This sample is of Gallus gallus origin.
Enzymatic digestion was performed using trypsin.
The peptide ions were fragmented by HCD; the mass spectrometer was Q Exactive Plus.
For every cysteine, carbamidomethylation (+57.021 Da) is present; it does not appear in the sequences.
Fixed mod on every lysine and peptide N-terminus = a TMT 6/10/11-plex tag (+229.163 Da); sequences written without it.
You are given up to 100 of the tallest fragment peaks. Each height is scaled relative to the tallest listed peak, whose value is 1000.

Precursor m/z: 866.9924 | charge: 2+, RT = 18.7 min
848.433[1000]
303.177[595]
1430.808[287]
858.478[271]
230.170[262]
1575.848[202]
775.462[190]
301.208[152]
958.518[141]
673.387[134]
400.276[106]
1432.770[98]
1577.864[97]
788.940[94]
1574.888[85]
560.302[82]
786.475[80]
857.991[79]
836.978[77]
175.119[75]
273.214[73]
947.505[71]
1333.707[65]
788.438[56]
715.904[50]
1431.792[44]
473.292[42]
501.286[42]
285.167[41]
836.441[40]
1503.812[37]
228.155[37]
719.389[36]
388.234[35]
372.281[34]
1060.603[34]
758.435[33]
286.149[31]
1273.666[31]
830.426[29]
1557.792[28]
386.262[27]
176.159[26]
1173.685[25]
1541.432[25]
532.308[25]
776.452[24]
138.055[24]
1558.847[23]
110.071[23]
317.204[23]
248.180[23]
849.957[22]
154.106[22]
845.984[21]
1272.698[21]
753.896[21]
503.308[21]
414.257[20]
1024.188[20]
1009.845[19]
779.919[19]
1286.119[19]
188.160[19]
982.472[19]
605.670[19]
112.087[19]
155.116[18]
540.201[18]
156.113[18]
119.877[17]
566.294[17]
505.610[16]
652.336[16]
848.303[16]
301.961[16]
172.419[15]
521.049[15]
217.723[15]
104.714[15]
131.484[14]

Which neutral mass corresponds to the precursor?
1731.970 Da = 2 × (m/z − 1.00728).

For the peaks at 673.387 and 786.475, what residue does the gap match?
For a gap of 113.088, the match is leucine or isoleucine (L/I), with residue mass 113.084.

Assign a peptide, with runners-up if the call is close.
1) AVCLIGDKDQR [0.99]

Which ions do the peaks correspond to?
175.119: y1 | 303.177: y2 | 775.462: y4 | 947.505: y6 | 1060.603: y7 | 1173.685: y8 | 1333.707: y9 | 1432.770: y10 | 301.208: b1 | 400.276: b2 | 560.302: b3 | 673.387: b4 | 786.475: b5 | 958.518: b7 | 1430.808: b9 | 715.904: b9++ | 1558.847: b10 | 285.167: y2-H2O | 286.149: y2-NH3 | 758.435: y4-NH3 | 273.214: a1 | 372.281: a2 | 532.308: a3 | 857.991: precursor-H2O++ | 858.478: precursor-NH3++ | 473.292: internal-DK | 112.087: immonium R-NH3 | 230.170: intact tag

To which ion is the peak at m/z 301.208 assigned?
You are looking at b1 at m/z 301.208, which corresponds to the first residue (A), charge 1+.

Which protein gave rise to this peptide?
SNF2 related chromatin remodeling ATPase 5 (SMARCA5, A0A8V0Y5Z2), residues 242 to 252; number of other genes with the same peptide: 1.

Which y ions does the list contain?
y1, y2, y4, y6, y7, y8, y9 and y10.

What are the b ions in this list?
b1, b2, b3, b4, b5, b7, b9 and b10.